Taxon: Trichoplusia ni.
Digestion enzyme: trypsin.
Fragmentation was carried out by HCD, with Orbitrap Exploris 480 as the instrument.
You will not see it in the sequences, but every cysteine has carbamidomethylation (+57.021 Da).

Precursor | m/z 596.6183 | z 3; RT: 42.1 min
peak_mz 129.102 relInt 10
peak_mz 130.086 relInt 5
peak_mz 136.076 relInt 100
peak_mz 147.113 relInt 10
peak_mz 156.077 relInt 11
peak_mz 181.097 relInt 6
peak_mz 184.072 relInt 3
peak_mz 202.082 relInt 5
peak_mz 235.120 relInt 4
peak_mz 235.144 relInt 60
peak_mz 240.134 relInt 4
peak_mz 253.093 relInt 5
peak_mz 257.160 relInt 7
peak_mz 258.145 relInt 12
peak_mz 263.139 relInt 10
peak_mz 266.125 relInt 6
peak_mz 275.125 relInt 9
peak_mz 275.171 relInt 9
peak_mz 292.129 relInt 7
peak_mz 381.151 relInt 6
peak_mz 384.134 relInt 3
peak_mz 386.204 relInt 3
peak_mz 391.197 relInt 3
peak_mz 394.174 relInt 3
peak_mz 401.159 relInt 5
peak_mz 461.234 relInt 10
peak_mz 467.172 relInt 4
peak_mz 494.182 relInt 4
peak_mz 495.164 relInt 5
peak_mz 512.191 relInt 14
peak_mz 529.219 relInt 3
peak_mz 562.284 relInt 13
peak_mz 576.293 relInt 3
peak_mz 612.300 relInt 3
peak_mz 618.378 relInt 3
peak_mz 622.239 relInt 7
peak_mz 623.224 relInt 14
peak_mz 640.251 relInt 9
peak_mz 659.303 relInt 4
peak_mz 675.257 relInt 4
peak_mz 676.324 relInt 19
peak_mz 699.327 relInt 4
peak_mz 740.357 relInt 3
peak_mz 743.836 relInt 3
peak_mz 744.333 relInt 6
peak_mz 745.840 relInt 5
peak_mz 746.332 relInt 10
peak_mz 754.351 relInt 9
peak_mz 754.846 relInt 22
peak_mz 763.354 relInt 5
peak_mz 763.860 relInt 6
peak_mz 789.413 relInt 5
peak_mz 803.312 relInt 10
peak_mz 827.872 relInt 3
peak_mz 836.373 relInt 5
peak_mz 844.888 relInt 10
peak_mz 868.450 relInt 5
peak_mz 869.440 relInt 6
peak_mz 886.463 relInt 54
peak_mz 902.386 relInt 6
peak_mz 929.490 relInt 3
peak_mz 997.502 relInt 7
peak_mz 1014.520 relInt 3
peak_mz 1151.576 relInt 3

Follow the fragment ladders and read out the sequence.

Precursor: m/z 596.6183; charge: 3+; neutral mass: 1786.833 Da.

y-ion ladder, read starting at the C-terminus, from H2O plus a proton (19.018):
y1 147.113: +128.095 = K
y2 275.171: +128.058 = Q
y ion 461.234: +186.063 = a gap that fits W, or A + D, or E + G (order open)
y ion 562.284: +101.050 = T
y ion 676.324: +114.040 = N
y ion 789.413: +113.089 = L/I
y ion 886.463: +97.050 = P
y ion 1014.520: +128.057 = Q
y ion 1151.576: +137.056 = H
Intact peptide (MH+) less the final y ion: 636.26 = a gap of unknown composition

Here is the b series, read from the N-terminus and starting from a proton (1.007):
b2 263.139: +262.132 = a gap that fits V + Y (order open)
b3 391.197: +128.058 = Q
b ion 902.386: +511.189 = a gap of unknown composition

Given the precursor mass, the b ion at 391.197 and the y ion at 1151.576 break bonds that are 246.07 apart: a gap that fits D + M (order open)

So far the sequence reads (262.132 Da)Q(246.07 Da)HQPLNT(186.063 Da)QK, with masses in place of the unread parts. L stands for leucine or isoleucine, which have the same mass.

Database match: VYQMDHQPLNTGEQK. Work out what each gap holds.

VY weighs 262.132, for the gap of 262.132.
MD weighs 246.067, for the gap of 246.07.
GE weighs 186.064, for the gap of 186.063.
Whole peptide: calculated 1786.831 Da, measured 1786.833.

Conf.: 99%
Annotation: y1-H2O 129.102 | y1-NH3 130.086 | imm(Y) 136.076 | y1 147.113 | a2 235.144 | DH internal 253.093 | y2-H2O 257.160 | y2-NH3 258.145 | b2 263.139 | HQ internal 266.125 | y2 275.171 | YQ internal 292.129 | DHQ internal 381.151 | MDH internal 384.134 | y3-H2O 386.204 | b3 391.197 | y4 461.234 | QMDH internal 512.191 | y5 562.284 | y10^2 576.293 | PLNTGE internal 612.300 | y6-NH3 659.303 | y6 676.324 | y12^2 699.327 | y13-H2O^2 754.351 | y13-NH3^2 754.846 | y13^2 763.354 | y13^2 13C 763.860 | y7 789.413 | y14-NH3^2 836.373 | y14^2 844.888 | y8-H2O 868.450 | y8-NH3 869.440 | y8 886.463 | b7 902.386 | y9-NH3 997.502 | y9 1014.520 | y10 1151.576